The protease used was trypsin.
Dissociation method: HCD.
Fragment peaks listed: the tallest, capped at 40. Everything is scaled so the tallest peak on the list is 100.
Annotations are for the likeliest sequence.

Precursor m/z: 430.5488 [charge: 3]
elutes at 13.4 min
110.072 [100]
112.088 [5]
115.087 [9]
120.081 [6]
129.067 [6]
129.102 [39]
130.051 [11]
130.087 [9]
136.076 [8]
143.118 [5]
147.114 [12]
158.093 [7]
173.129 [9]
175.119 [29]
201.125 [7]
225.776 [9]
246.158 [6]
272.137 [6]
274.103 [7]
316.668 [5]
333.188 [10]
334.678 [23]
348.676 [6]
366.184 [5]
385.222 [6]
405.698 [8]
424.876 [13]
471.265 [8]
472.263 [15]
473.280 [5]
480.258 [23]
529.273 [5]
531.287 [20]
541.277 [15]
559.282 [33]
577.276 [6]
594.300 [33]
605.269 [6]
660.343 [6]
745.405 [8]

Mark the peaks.
175.119 [y1], 246.158 [y2], 333.188 [y3], 480.258 [y4], 594.300 [y5], 366.184 [y6++], 272.137 [b2], 385.222 [b3], 559.282 [b5], 348.676 [b6++], 405.698 [b7++], 158.093 [y1-NH3], 577.276 [y5-NH3], 541.277 [b5-H2O], 531.287 [a5], 424.876 [parent-NH3+++], 173.129 [internal IS-CO], 201.125 [internal IS], 110.072 [immonium H], 112.088 [immonium R-NH3], 120.081 [immonium F]

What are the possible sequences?
RDISSHNFSAR (confidence 99%)

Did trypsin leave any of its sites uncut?
Missed cleavage count: 1; located after R1.

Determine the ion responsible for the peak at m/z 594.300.
Peak at m/z 594.300, assigned y5: the last 5 residues (NFSAR), charge 1+.

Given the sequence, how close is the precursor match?
The theoretical value, m/z 430.5497, yields a relative error of -2.1 ppm.